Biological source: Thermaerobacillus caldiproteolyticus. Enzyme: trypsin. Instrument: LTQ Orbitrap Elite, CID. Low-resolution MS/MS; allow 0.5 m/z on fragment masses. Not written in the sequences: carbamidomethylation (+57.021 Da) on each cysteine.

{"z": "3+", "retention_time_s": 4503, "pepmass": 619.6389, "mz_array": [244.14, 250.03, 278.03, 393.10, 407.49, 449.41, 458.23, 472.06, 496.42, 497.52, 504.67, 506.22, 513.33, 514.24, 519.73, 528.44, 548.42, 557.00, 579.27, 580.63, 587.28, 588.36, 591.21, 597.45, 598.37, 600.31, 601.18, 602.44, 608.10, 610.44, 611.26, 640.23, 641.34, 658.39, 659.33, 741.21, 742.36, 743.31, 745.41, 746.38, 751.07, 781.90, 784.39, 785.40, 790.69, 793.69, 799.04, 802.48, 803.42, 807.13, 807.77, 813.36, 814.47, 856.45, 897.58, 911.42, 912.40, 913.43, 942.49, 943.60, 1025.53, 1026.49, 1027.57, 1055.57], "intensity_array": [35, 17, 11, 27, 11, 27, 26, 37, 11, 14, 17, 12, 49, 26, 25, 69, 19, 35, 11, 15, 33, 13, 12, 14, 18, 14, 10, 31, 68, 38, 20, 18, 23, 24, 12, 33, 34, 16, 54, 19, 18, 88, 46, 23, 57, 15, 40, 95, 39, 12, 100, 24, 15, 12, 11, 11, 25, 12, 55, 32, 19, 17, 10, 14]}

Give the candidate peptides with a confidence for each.
NYVDHAIELGSADDIPK [99%]

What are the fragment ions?
* 244.14 = y2+
* 250.03 = a2+
* 278.03 = b2+
* 407.49 = b7++
* 458.23 = y9++
* 472.06 = b8++
* 528.44 = b9++
* 557.00 = b10++
* 579.27 = y11++
* 587.28 = y5+
* 588.36 = y5+ isotope
* 600.31 = b11++
* 641.34 = y6-NH3+
* 658.39 = y6+
* 659.33 = y6+ isotope
* 741.21 = y14++
* 745.41 = y7+
* 746.38 = y7+ isotope
* 751.07 = b14++
* 790.69 = y15++
* 802.48 = y8+
* 803.42 = y8+ isotope
* 807.77 = b15++
* 813.36 = b7+
* 814.47 = b7+ isotope
* 942.49 = b8+
* 943.60 = b8+ isotope
* 1055.57 = b9+

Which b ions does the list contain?
b2, b7, b8, b9, b10, b11, b14 and b15.

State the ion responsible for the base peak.
m/z 807.77 is assigned as b15++, that is, the first 15 residues (NYVDHAIELGSADDI), charge 2+.

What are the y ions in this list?
y2, y5, y6, y7, y8, y9, y11, y14 and y15.